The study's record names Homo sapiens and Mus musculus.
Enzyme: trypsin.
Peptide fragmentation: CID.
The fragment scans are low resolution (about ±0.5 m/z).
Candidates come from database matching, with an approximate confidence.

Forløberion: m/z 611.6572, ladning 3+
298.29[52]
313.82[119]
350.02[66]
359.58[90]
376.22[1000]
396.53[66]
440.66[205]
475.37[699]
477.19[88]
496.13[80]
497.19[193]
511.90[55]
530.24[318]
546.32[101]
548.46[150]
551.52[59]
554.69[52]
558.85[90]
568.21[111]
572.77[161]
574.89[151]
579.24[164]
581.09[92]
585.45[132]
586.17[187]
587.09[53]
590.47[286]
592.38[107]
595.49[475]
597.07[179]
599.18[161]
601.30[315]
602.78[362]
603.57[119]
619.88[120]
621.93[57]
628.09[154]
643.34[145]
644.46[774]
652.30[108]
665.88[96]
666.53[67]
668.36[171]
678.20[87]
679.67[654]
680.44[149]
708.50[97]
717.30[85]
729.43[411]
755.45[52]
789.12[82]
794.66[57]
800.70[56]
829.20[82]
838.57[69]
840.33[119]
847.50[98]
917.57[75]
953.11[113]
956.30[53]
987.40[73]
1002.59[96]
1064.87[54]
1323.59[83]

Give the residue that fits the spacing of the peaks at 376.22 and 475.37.
Spacing 99.15 -> valine (V), residue mass 99.07.

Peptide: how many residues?
Residue count: 15.

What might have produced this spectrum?
- DGDLENPVLYNGAVK[+229.1629], probability 99%

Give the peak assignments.
m/z 376.22: y1
m/z 475.37: y2
m/z 477.19: b9²⁺
m/z 497.19: y7²⁺
m/z 530.24: b5
m/z 546.32: y3
m/z 558.85: b10²⁺
m/z 585.45: y4-H2O
m/z 595.49: y9²⁺
m/z 644.46: b12²⁺ or b6
m/z 652.30: y10²⁺
m/z 679.67: b13²⁺
m/z 717.30: y5 or y11²⁺
m/z 729.43: b14²⁺
m/z 840.33: b8

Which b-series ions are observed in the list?
b5, b8, b9, b10, b13 and b14.

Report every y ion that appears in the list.
y1, y2, y3, y7, y9 and y10.